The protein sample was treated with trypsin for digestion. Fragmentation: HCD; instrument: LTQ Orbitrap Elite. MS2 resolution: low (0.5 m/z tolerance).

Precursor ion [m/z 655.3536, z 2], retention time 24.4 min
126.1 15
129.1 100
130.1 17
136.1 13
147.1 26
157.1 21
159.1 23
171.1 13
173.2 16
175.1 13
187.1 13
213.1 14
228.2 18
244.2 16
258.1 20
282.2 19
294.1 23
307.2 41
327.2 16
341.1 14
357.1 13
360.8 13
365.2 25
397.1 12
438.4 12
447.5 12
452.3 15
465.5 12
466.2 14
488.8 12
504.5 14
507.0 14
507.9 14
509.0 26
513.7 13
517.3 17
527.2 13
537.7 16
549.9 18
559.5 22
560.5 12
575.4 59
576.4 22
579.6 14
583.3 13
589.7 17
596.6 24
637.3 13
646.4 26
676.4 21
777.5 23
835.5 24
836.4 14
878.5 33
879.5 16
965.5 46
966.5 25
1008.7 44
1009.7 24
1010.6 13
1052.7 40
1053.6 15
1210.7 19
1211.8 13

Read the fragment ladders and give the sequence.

The precursor's neutral mass is 1308.693 Da, given m/z 655.3536 and charge 2+.

y ions, from the C-terminus, starting at water plus a proton (19.018):
y1 147.1: +128.1 = K/Q
y2 294.1: +147.0 = F
y3 365.2: +71.1 = A
y5 575.4: +210.2 = maybe L/I + P; order not shown
y6 676.4: +101.0 = T
y7 777.5: +101.1 = T
y8 878.5: +101.0 = T
y9 965.5: +87.0 = S
y10 1052.7: +87.2 = S
y12 1210.7: +158.0 = maybe A + S, or G + T; order not shown
Remaining mass between the last y ion and MH+: 99.0 = V

b ladder (N-terminus first), start = proton (1.007):
b? 157.1: +156.1 = maybe R, or G + V; order not shown
b? 258.1: +101.0 = T

b 157.1 plus y 1210.7 differs from the neutral mass plus two protons by 57.1 = G

Together the steps give VGTSSTTT[210.2]AF(K/Q), with each open stretch written as its mass.

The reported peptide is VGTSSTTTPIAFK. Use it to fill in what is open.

- PI: calculated 210.137, observed 210.2
The whole peptide comes to 1308.693 Da, against 1308.693 measured.

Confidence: secure, 99%
Marked peaks:
147.1 y1
294.1 y2
365.2 y3
575.4 y5
676.4 y6
777.5 y7
878.5 y8
965.5 y9
1052.7 y10
1210.7 y12
157.1 b2
258.1 b3
327.2 b4-H2O
129.1 a2
646.4 p-H2O++
576.4 y5 iso1
879.5 y8 iso1
966.5 y9 iso1
1053.6 y10 iso1
1211.8 y12 iso1